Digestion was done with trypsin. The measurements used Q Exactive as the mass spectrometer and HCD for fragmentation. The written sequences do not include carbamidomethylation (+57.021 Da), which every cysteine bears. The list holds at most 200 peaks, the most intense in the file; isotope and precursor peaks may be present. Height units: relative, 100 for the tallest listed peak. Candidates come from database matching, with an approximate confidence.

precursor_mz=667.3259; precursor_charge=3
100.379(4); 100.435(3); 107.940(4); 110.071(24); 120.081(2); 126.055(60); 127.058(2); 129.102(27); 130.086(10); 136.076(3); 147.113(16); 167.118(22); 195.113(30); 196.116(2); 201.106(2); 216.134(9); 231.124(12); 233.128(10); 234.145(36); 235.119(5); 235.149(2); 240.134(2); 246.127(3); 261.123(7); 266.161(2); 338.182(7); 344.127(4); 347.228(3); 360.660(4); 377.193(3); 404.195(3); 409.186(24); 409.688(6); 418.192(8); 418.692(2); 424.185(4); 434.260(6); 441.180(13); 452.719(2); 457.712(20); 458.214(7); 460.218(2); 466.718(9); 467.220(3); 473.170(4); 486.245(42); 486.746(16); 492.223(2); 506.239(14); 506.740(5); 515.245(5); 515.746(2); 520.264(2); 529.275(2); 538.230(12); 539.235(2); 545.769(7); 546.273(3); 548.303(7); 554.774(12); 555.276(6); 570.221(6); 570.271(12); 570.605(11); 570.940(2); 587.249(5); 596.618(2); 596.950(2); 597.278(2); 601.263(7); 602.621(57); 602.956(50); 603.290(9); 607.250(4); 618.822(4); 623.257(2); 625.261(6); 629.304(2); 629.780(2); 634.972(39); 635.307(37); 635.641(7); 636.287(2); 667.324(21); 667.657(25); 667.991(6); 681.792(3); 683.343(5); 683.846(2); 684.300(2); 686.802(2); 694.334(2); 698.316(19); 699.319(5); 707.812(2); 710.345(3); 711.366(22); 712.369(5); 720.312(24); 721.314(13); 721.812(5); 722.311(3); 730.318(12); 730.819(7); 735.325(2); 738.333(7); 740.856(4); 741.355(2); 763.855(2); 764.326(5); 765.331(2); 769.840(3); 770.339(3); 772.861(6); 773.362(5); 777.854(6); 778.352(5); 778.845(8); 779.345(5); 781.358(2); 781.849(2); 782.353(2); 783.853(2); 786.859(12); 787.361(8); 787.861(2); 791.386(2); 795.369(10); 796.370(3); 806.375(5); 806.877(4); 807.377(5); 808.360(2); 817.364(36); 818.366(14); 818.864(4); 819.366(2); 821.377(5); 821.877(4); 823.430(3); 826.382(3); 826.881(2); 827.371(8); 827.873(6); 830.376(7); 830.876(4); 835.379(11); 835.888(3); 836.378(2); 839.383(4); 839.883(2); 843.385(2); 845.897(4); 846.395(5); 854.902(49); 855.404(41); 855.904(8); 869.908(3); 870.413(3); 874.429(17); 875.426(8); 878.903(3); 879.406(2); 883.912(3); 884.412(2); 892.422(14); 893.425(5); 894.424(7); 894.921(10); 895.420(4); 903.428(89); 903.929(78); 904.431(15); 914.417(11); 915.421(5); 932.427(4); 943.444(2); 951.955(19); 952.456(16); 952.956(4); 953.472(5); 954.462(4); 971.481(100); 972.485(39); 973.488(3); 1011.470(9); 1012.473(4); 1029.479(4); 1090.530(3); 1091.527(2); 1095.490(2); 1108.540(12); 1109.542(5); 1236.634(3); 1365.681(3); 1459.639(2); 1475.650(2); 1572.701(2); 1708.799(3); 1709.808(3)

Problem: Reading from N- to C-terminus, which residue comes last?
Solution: Lysine, written K.

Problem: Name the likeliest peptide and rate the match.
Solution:
#1 PPPPMDEKHPYYNSISK (0.99)

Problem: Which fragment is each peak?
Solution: 147.113 -> y1 +K; 234.145 -> y2 +S; 347.228 -> y3 +I; 434.260 -> y4 +S; 548.303 -> y5 +N; 711.366 -> y6 +Y; 874.429 -> y7 +Y; 971.481 -> y8 +P; 486.245 -> y8^2+; 1108.540 -> y9 +H; 554.774 -> y9^2+; 1236.634 -> y10 +K; 618.822 -> y10^2+; 1365.681 -> y11 +E; 683.343 -> y11^2+; 740.856 -> y12^2+ +D; 806.375 -> y13^2+ +M; 1708.799 -> y14 +P; 854.902 -> y14^2+; 570.271 -> y14^3+; 903.428 -> y15^2+ +P; 602.621 -> y15^3+; 951.955 -> y16^2+ +P; 634.972 -> y16^3+; 195.113 -> b2 +PP; 764.326 -> b7; 892.422 -> b8 +K; 1029.479 -> b9 +H; 515.245 -> b9^2+; 783.853 -> b13^2+; 827.371 -> b14^2+ +S; 883.912 -> b15^2+ +I; 129.102 -> y1-H2O; 130.086 -> y1-NH3; 216.134 -> y2-H2O; 694.334 -> y6-NH3; 953.472 -> y8-H2O; 954.462 -> y8-NH3; 1090.530 -> y9-H2O; 545.769 -> y9-H2O^2+; 845.897 -> y14-H2O^2+; 846.395 -> y14-NH3^2+; 894.424 -> y15-H2O^2+; 894.921 -> y15-NH3^2+; 943.444 -> y16-NH3^2+; 1011.470 -> b9-H2O; 506.239 -> b9-H2O^2+; 167.118 -> a2; 667.324 -> precursor^3+; 233.128 -> internal PY-CO; 235.119 -> internal HP; 261.123 -> internal PY; 266.161 -> internal KH; 344.127 -> internal PMD; 424.185 -> internal PYY; 441.180 -> internal YYN; 473.170 -> internal PMDE; 538.230 -> internal PYYN; 570.221 -> internal PPMDE; 601.263 -> internal PMDEK; 625.261 -> internal PYYNS; 698.316 -> internal PPMDEK; 110.071 -> imm. H; 136.076 -> imm. Y; 196.116 -> b2 13C; 235.149 -> y2 13C; 486.746 -> y8^2+ 13C; 506.740 -> b9-H2O^2+ 13C; 515.746 -> b9^2+ 13C; 539.235 -> internal PYYN 13C; 546.273 -> y9-H2O^2+ 13C; 555.276 -> y9^2+ 13C; 570.605 -> y14^3+ 13C; 570.940 -> y14^3+ 13C2; 602.956 -> y15^3+ 13C; 603.290 -> y15^3+ 13C2; 635.307 -> y16^3+ 13C; 635.641 -> y16^3+ 13C2; 667.657 -> precursor^3+ 13C; 667.991 -> precursor^3+ 13C2; 683.846 -> y11^2+ 13C; 699.319 -> internal PPMDEK 13C; 712.369 -> y6 13C; 741.355 -> y12^2+ 13C; 765.331 -> b7 13C; 806.877 -> y13^2+ 13C; 807.377 -> y13^2+ 13C2; 827.873 -> b14^2+ 13C; 855.404 -> y14^2+ 13C; 855.904 -> y14^2+ 13C2; 875.426 -> y7 13C; 884.412 -> b15^2+ 13C; 893.425 -> b8 13C; 895.420 -> y15-NH3^2+ 13C; 903.929 -> y15^2+ 13C; 904.431 -> y15^2+ 13C2; 952.456 -> y16^2+ 13C; 952.956 -> y16^2+ 13C2; 972.485 -> y8 13C; 973.488 -> y8 13C2; 1012.473 -> b9-H2O 13C; 1091.527 -> y9-H2O 13C; 1109.542 -> y9 13C; 1709.808 -> y14 13C